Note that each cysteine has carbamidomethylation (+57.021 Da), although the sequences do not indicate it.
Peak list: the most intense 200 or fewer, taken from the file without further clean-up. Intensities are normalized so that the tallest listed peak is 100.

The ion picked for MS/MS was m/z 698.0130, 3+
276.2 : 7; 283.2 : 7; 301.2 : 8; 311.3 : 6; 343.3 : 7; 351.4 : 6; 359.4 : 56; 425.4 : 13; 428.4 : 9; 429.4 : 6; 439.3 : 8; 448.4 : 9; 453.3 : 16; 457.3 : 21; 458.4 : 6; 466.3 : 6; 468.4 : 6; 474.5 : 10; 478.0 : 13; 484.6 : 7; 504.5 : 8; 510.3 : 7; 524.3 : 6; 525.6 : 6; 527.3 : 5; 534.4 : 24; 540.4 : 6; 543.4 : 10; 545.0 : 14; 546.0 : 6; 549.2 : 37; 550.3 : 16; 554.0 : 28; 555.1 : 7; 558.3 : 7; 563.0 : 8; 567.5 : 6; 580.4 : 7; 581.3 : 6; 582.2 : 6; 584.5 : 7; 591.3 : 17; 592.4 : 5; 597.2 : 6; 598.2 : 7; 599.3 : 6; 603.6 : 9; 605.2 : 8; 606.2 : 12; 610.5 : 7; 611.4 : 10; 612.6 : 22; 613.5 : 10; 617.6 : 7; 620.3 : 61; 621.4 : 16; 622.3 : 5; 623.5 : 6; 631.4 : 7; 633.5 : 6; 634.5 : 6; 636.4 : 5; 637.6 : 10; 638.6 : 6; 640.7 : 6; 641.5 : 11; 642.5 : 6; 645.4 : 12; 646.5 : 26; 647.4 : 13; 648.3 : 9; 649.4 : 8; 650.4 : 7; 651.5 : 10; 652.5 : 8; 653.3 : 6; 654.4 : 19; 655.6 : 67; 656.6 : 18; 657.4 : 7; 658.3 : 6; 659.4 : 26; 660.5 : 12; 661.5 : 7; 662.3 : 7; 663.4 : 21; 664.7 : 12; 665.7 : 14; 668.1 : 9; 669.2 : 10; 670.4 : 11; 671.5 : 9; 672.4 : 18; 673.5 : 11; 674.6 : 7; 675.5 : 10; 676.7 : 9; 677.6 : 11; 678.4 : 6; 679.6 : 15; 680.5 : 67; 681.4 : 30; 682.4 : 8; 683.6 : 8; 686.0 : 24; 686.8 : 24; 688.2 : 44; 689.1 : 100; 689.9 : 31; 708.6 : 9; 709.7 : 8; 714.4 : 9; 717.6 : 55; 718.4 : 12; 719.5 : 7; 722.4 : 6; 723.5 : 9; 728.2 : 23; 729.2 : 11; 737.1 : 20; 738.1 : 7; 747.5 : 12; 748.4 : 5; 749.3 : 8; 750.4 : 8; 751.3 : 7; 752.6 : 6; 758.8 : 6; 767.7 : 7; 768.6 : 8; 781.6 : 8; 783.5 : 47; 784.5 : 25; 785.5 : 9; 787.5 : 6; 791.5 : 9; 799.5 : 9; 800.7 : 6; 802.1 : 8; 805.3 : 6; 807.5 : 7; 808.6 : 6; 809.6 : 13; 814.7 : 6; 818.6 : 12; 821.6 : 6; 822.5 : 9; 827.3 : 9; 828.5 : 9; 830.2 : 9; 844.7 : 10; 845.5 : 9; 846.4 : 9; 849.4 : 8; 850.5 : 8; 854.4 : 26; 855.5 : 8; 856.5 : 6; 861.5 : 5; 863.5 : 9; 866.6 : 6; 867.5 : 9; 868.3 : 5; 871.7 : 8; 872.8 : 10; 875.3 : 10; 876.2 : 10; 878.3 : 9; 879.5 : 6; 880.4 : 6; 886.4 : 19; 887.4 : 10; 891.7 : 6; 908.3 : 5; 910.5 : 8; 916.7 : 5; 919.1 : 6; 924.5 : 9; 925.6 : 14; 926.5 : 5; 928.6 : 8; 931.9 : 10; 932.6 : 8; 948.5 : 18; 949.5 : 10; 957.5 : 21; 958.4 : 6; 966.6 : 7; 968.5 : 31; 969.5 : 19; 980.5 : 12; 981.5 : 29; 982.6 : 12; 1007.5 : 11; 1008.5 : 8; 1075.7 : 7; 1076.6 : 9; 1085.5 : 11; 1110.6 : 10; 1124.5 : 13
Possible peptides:
1) NKWETPPATVNAYYNPAR: 99%
Modified residues: none | Molecular formula: C95H138N26O28 | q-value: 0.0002 | Measured neutral mass: 2091.017 Da
Explained peaks:
343.3,y3
457.3,y4
620.3,y5
783.5,y6
854.4,y7
968.5,y8
534.4,y9^2+
717.6,y13^2+
925.6,y16^2+
558.3,b4
659.4,b5
924.5,b8
1124.5,b10
563.0,b10^2+
655.6,b12^2+
737.1,b13^2+
818.6,b14^2+
458.4,y4 isotope
621.4,y5 isotope
660.5,b5 isotope
784.5,y6 isotope
855.5,y7 isotope
969.5,y8 isotope

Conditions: Sample: Magallana gigas. Sample conditions: material: gill mitochondria; extract: phosphoprotein-enriched mitochondrial proteins. Peptides were generated by digestion with trypsin. Fragmentation used: CID. Fragments were measured at unit resolution, so match them within 0.5 m/z.